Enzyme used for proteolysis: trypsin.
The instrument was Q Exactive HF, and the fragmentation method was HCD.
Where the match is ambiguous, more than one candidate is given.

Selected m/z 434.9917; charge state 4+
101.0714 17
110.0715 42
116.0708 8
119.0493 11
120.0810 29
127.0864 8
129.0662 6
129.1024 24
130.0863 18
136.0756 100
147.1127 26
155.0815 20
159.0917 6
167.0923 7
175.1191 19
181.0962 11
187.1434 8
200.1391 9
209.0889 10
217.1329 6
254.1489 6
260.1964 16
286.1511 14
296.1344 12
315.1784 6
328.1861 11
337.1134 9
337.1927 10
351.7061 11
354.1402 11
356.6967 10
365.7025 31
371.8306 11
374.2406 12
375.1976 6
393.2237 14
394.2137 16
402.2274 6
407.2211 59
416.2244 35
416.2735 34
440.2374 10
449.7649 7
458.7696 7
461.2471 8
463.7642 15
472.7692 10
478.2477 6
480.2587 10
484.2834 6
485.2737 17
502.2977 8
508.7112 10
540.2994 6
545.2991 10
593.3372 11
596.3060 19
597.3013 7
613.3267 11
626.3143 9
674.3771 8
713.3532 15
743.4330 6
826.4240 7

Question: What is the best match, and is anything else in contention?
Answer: TGHALLHTLYQQNLK
Confidence: 99%
Alternatives: n/a

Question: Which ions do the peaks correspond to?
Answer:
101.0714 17 immonium Q
110.0715 42 immonium H
116.0708 8 ?
119.0493 11 ?
120.0810 29 ?
127.0864 8 ?
129.0662 6 ?
129.1024 24 y1-H2O
130.0863 18 y1-NH3
136.0756 100 immonium Y
147.1127 26 y1
155.0815 20 ?
159.0917 6 ?
167.0923 7 ?
175.1191 19 ?
181.0962 11 ?
187.1434 8 ?
200.1391 9 ?
209.0889 10 ?
217.1329 6 ?
254.1489 6 ?
260.1964 16 y2
286.1511 14 ?
296.1344 12 b3
315.1784 6 ?
328.1861 11 ?
337.1134 9 ?
337.1927 10 ?
351.7061 11 ?
354.1402 11 ?
356.6967 10 b7-H2O^2
365.7025 31 b7^2
371.8306 11 ?
374.2406 12 y3
375.1976 6 ?
393.2237 14 ?
394.2137 16 ?
402.2274 6 ?
407.2211 59 b8-H2O^2
416.2244 35 b8^2
416.2735 34 ?
440.2374 10 ?
449.7649 7 ?
458.7696 7 ?
461.2471 8 ?
463.7642 15 b9-H2O^2
472.7692 10 b9^2
478.2477 6 ?
480.2587 10 b5
484.2834 6 y4-H2O
485.2737 17 y4-NH3
502.2977 8 y4
508.7112 10 ?
540.2994 6 ?
545.2991 10 b10-H2O^2
593.3372 11 b6
596.3060 19 ?
597.3013 7 ?
613.3267 11 y5-NH3
626.3143 9 ?
674.3771 8 ?
713.3532 15 ?
743.4330 6 ?
826.4240 7 ?

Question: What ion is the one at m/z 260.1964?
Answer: Assignment for m/z 260.1964: y2, i.e. the last 2 residues (LK), charge 1+.

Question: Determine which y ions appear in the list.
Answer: y1, y2, y3 and y4.

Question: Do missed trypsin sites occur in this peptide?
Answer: No missed sites.

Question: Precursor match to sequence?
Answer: The calculated value is m/z 434.9915, and the resulting error is +0.4 ppm.